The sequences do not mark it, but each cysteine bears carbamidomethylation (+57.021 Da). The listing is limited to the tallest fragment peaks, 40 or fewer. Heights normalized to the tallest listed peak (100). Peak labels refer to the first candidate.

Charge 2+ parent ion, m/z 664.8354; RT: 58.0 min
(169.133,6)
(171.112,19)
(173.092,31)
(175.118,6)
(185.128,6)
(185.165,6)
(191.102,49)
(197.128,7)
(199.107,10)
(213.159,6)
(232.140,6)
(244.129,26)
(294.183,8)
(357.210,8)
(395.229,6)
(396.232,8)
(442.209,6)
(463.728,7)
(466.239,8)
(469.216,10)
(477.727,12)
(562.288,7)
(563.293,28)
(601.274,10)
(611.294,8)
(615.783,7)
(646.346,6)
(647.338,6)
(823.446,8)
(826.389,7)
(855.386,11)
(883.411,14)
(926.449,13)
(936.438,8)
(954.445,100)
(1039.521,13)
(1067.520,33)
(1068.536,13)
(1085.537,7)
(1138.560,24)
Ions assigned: {"173.09": "y_2-18", "185.13": "int(AL)", "185.17": "a_2", "191.10": "y_2", "213.16": "b_2", "244.13": "y_3-18", "357.21": "y_4-18", "442.21": "b_8^2", "469.22": "b_9-17^2", "477.73": "b_9^2", "611.29": "b_5", "826.39": "b_7", "883.41": "b_8", "926.45": "a_9", "936.44": "b_9-18", "954.45": "b_9", "1067.52": "b_10", "1138.56": "b_11"}
Peptide matches:
* VLTHCNTGALATA (very high)
PTMs: only the fixed ones
Molecular formula: C55H93N17O19S
Mass error: +0.6 ppm
Matched intensity: 64%
Protein: Methylthioribose-1-phosphate isomerase (mtnA, O67879)
Stretches of unproven order: V1-L2, T3-C5, N6-T7, T12-A13

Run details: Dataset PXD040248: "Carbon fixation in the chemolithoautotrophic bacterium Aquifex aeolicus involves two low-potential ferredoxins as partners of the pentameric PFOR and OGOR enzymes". In terms of species, the sample is from Aquifex aeolicus. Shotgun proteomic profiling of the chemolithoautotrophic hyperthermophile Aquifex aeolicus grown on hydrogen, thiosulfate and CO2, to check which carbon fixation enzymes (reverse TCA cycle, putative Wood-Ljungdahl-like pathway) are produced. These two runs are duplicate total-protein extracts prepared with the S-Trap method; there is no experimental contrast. Peptides were produced with trypsin as the protease. Acquired on Q Exactive with HCD.